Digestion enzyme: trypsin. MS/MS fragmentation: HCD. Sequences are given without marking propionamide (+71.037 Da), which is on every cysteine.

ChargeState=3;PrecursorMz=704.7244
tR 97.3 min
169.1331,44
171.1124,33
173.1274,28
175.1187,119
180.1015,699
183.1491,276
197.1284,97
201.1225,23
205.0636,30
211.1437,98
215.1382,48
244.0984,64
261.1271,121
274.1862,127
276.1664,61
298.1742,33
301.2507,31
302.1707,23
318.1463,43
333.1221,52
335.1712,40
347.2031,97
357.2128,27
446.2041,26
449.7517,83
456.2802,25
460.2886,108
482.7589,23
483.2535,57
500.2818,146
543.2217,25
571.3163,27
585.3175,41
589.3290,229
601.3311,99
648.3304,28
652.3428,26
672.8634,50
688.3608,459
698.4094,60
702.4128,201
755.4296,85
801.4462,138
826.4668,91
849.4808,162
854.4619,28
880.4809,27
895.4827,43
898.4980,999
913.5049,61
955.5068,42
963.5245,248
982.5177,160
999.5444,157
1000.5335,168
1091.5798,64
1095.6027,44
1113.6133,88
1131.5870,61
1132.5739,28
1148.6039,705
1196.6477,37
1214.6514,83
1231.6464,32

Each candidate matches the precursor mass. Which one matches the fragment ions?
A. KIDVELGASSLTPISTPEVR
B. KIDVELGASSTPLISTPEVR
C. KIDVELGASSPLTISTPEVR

It is A, KIDVELGASSLTPISTPEVR. Count the b and y ions that match: 19 for A, 14 for B and 14 for C.

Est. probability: 0.99
Ions assigned:
mz,ion
171.1124,internal LG
173.1274,internal SL-CO
175.1187,y1
183.1491,internal PI-CO
197.1284,internal LT-H2O
201.1225,internal SL
211.1437,internal PI
215.1382,internal LT
274.1862,y2
298.1742,internal PIS
302.1707,internal SLT
357.2128,b3
449.7517,y8++
456.2802,b4
483.2535,y4-NH3
500.2818,y4
585.3175,b5
601.3311,y5
688.3608,y6
698.4094,b6
755.4296,b7
801.4462,y7
826.4668,b8
880.4809,y8-H2O
895.4827,b9-H2O
898.4980,y8
913.5049,b9
982.5177,b10-H2O
999.5444,y9
1000.5335,b10
1095.6027,b11-H2O
1113.6133,b11
1196.6477,b12-H2O
1214.6514,b12